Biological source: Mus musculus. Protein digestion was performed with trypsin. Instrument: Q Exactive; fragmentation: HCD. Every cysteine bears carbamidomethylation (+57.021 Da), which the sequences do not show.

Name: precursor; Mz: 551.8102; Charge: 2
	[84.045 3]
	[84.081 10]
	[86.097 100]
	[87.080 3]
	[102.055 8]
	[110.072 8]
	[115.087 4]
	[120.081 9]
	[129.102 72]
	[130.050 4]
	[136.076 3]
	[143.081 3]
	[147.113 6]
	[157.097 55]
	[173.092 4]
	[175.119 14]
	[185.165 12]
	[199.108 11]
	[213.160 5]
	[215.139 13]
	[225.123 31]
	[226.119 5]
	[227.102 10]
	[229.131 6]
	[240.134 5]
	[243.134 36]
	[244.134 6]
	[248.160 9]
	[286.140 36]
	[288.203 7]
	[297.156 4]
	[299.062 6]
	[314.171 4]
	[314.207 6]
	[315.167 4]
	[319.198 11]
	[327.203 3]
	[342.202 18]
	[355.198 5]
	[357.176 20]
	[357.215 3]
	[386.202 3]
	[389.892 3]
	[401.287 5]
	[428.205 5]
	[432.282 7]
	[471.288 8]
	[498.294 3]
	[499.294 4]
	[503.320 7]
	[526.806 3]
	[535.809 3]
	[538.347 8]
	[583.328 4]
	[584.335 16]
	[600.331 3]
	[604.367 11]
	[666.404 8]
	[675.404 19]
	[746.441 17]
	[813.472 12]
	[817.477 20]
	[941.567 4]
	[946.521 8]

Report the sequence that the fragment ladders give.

Precursor m/z 551.8102, charge 2+, neutral mass 1101.606 Da.

From the C-terminus, the y series, with water plus one proton (19.018) as its origin:
y1 147.113: +128.095 = K
y2 248.160: +101.047 = T
y3 319.198: +71.038 = A
y4 432.282: +113.084 = L/I
y5 503.320: +71.038 = A
y6 604.367: +101.047 = T
y7 675.404: +71.037 = A
y8 746.441: +71.037 = A
y9 817.477: +71.036 = A
y10 946.521: +129.044 = E
Delta (MH+ - last y): 156.09 = a gap, perhaps R, or G + V

Reading from the N-terminal end, the b series starts at a proton (1.007):
b 157.097: +156.090 = a gap, perhaps R, or G + V
b 286.140: +129.043 = E
b 357.176: +71.036 = A

Reading, N- to C-terminus: (156.090 Da)EAAATALATK (unresolved stretches are given as masses). L = Leu or Ile.

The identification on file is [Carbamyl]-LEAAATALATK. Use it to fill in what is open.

156.090 Da is [Carbamyl]-L, whose residues add up to 156.090.
Calculated mass 1101.603 Da; observed 1101.606 Da.

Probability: 0.90
Peaks accounted for: 84.045 imm E-H2O; 84.081 imm K-NH3; 86.097 imm L/I; 102.055 imm E; 115.087 internal AA-CO; 129.102 a1+; 143.081 internal AA; 147.113 y1+; 157.097 b1+; 173.092 internal AT; 248.160 y2+; 286.140 b2+; 315.167 internal AAAT; 319.198 y3+; 357.176 b3+; 357.215 internal ATAL; 432.282 y4+; 503.320 y5+; 604.367 y6+; 675.404 y7+; 746.441 y8+; 817.477 y9+; 946.521 y10+